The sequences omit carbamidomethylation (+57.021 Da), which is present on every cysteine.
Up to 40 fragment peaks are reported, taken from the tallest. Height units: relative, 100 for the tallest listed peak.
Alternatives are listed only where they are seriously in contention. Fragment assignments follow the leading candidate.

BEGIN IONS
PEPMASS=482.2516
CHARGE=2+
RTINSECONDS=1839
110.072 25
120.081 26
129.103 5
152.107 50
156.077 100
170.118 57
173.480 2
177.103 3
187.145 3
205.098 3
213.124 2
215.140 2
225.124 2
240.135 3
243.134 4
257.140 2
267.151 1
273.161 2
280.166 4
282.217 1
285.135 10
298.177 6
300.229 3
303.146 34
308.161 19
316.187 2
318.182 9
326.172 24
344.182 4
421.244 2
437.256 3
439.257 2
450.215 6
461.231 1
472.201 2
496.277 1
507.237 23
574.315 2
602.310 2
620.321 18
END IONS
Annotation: {"156.08": "y1", "303.15": "y2", "450.22": "y3", "507.24": "y4", "620.32": "y5", "344.18": "b2", "285.14": "y2-H2O", "326.17": "b2-H2O", "439.26": "b3-H2O", "496.28": "b4-H2O", "316.19": "a2", "177.10": "GF-CO internal", "205.10": "GF internal", "318.18": "LGF internal", "110.07": "H immonium", "120.08": "F immonium"}
Possible identities:
1. EK(hib)LGFFH (good, 90%)
Molecular formula: C47H66N10O12; Calculated mass: 962.4862 Da; Mass error: +2.6 ppm; Share of listed intensity explained: 62%; Bond coverage: 5 of 6; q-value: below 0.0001; Protein: Glia maturation factor beta (Gmfb, Q9CQI3); Residues: 136-142; Neutral mass: 962.489 Da

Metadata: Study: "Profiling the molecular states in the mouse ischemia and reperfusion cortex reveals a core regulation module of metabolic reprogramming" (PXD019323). Organism of origin: Mus musculus. The proteins underwent trypsin digestion. Instrument = Q Exactive Plus; fragmentation = HCD.